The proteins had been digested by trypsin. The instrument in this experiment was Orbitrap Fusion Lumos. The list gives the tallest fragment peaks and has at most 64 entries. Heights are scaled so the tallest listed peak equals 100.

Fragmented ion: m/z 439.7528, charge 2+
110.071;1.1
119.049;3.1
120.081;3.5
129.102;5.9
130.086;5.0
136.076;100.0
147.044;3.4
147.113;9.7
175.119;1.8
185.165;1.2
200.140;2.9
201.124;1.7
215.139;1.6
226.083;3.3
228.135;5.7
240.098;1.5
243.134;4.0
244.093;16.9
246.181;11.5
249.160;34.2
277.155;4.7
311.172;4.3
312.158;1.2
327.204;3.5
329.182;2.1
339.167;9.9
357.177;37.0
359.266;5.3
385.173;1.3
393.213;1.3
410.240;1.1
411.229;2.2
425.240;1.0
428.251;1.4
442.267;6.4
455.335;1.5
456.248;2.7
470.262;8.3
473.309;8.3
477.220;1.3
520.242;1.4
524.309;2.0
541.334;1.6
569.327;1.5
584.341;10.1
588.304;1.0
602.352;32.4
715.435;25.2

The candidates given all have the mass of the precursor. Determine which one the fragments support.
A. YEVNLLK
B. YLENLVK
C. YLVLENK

Choice B (YLENLVK).

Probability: 0.99
Peak assignments:
147.113,y(1) +K
246.181,y(2) +V
359.266,y(3) +L
473.309,y(4) +N
602.352,y(5) +E
715.435,y(6) +L
277.155,b(2) +YL
520.242,b(4) +EN
129.102,y(1)-H2O
130.086,y(1)-NH3
584.341,y(5)-H2O
249.160,a(2)
200.140,int. NL-CO
215.139,int. LE-CO
226.083,int. EN-H2O
228.135,int. NL
243.134,int. LE
244.093,int. EN
327.204,int. NLV
339.167,int. LEN-H2O
357.177,int. LEN
456.248,int. ENLV
470.262,int. LENL
136.076,Imm-Y